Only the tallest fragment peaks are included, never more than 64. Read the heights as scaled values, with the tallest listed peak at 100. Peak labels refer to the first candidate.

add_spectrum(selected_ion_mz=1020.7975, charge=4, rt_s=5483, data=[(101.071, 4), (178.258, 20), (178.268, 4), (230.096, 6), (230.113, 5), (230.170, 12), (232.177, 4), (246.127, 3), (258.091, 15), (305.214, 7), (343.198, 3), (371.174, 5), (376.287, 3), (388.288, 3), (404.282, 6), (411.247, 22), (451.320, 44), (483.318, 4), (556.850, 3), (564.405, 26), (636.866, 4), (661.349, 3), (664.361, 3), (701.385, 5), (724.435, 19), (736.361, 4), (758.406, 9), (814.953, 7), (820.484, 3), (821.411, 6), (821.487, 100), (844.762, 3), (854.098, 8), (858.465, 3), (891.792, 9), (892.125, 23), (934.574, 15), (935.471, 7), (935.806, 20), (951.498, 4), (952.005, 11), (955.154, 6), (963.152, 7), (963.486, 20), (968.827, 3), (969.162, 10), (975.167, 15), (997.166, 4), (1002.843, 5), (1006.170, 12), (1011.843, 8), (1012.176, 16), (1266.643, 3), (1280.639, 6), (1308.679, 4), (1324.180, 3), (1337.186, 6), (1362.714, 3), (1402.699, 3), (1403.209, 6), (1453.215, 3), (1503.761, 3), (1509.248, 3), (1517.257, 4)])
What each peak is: 451.320 -> y1+ +K[TMTpro] | 564.405 -> y2+ +I | 724.435 -> y3+ +C[Carbamidomethyl] | 821.487 -> y4+ +P | 411.247 -> y4++ | 934.574 -> y5+ +L | 404.282 -> b1+ +[TMTpro]-V | 483.318 -> b3++ +K[TMTpro]E | 556.850 -> b4++ +F | 636.866 -> b5++ +C[Carbamidomethyl] | 701.385 -> b6++ +E | 758.406 -> b7++ +N | 814.953 -> b8++ +L | 858.465 -> b9++ +S | 951.498 -> b11++ +AD | 1280.639 -> b16++ | 854.098 -> b16+++ | 1337.186 -> b17++ +I | 891.792 -> b17+++ | 1402.699 -> b18++ +M | 935.471 -> b18+++ | 1453.215 -> b19++ +T | 969.162 -> b19+++ | 1517.257 -> b20++ +Q | 1011.843 -> b20+++ | 376.287 -> a1+ | 230.096 -> int(PC[Carbamidomethyl]-CO) | 230.113 -> int(TQ) | 258.091 -> int(PC[Carbamidomethyl]) | 343.198 -> int(TQI) | 371.174 -> int(LPC[Carbamidomethyl]) | 101.071 -> imm Q | 305.214 -> tag ion | 892.125 -> b17+++ iso1 | 935.806 -> b18+++ iso1 | 1012.176 -> b20+++ iso1 | 1403.209 -> b18++ iso1
Proposed sequence: [TMTpro]-VK[TMTpro]EFC[Carbamidomethyl]ENLSADC[Carbamidomethyl]RENVIMTQILPC[Carbamidomethyl]IK[TMTpro]
Certainty: very high, 99%
Precursor mass error: +2.7 ppm; Share of listed intensity explained: 73%; Observed mass: 4079.161 Da; Order not fixed by the main ion series: K2-E3, A10-D11, C12-V16

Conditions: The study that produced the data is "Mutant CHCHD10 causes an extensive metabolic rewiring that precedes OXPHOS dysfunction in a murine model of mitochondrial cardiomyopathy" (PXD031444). The sample analysed here came from Mus musculus. Experimental condition: material: heart. Digestion enzyme: trypsin. MS/MS on Orbitrap Fusion Lumos, fragmentation by HCD.